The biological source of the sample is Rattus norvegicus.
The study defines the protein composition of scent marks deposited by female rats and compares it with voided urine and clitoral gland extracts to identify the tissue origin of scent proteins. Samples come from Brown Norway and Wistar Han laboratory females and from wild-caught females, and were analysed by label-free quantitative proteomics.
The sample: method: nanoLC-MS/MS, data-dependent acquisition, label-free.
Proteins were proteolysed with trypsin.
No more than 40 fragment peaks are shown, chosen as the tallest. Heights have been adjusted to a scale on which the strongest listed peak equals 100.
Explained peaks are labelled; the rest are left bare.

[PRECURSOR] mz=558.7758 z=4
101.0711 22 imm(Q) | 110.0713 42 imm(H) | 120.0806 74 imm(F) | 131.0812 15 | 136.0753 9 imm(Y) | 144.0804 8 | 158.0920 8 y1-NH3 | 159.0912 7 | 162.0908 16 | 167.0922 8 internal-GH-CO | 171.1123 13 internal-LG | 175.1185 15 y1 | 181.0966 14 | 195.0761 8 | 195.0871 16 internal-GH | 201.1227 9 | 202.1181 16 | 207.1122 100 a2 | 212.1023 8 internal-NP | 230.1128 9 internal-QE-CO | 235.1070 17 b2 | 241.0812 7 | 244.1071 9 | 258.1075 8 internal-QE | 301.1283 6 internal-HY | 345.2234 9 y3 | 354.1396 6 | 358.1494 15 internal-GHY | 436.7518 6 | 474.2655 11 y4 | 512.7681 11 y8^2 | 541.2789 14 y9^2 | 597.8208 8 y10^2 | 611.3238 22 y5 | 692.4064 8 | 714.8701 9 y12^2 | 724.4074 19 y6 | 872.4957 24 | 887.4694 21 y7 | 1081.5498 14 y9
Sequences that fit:
#1 SFQENPTSFLGHYLHEVAR, near certain
PTMs: none; Formula: C101H146N28O30; Theoretical neutral mass: 2231.0760 Da; Precursor mass error: -0.8 ppm; Bond coverage: 11 of 18; Protein match: Albumin (Alb, P02770); Position in protein: 150-168; Organism: Rattus norvegicus; Precursor neutral mass: 2231.074 Da; Cleavage: one end was not made by the enzyme; Order taken from the database: S1-F2, Q3-T7, S8-F9, V17-A18